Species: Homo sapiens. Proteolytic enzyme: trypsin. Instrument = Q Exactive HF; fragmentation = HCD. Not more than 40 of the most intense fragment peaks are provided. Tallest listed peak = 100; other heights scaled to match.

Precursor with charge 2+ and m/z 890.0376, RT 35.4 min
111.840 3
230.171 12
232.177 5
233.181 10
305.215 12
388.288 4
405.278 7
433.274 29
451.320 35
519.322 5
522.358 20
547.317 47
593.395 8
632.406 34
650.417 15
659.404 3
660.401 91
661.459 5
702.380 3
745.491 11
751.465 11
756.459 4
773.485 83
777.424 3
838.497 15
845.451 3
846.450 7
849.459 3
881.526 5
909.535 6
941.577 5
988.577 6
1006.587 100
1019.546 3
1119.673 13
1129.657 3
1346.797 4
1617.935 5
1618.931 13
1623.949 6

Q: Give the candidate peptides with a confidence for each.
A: (tmtpro)-QNIIPASTGAAK(tmtpro)
Estimated probability: 0.99

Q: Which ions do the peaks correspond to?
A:
mz,ion
451.320,y(1)
522.358,y(2)
593.395,y(3)
650.417,y(4)
751.465,y(5)
838.497,y(6)
909.535,y(7)
1006.587,y(8)
1119.673,y(9)
1346.797,y(11)
433.274,b(1)
547.317,b(2)
660.401,b(3)
773.485,b(4)
941.577,b(6)
1129.657,b(8)
988.577,y(8)-H2O
756.459,b(4)-NH3
405.278,a(1)
519.322,a(2)
632.406,a(3)
745.491,a(4)
881.526,precursor-NH3 2+
305.215,tag ion

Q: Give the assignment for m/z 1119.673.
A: m/z 1119.673 is assigned as y(9), that is, the last 9 residues (IPASTGAAK), charge 1+.

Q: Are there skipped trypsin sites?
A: None were missed.

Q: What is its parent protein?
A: Glyceraldehyde-3-phosphate dehydrogenase (GAPDH, P04406), residues 204 to 215 (shared; other genes: 1).